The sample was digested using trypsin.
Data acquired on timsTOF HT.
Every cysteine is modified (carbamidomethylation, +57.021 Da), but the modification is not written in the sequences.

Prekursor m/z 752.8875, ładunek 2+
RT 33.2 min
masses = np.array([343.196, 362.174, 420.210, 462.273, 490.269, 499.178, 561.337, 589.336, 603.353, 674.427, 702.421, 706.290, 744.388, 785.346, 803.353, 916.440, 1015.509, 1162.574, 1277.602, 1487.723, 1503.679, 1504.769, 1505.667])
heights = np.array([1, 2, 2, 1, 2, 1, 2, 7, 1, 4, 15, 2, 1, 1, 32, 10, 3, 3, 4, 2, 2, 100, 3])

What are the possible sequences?
KVDFVIPGNDDASK
Reliability: near certain, 99%
Also possible: -

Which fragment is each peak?
420.21 is y4, 803.35 is y8, 916.44 is y9, 1015.51 is y10, 1162.57 is y11, 1277.60 is y12, 343.20 is b3, 490.27 is b4, 589.34 is b5, 702.42 is b6, 785.35 is y8-H2O, 462.27 is a4, 561.34 is a5, 674.43 is a6, 1504.77 is precursor, 362.17 is internal-VDF, 499.18 is internal-PGNDD

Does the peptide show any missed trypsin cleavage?
The sequence shows 1: after K1.

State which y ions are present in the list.
y4, y8, y9, y10, y11 and y12.

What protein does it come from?
Small ribosomal subunit protein uS2 (rpsB, A0A3M7TK52), residues 195 to 208.

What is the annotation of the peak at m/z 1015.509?
The signal at m/z 1015.509 is annotated y10: the last 10 residues (VIPGNDDASK), charge 1+.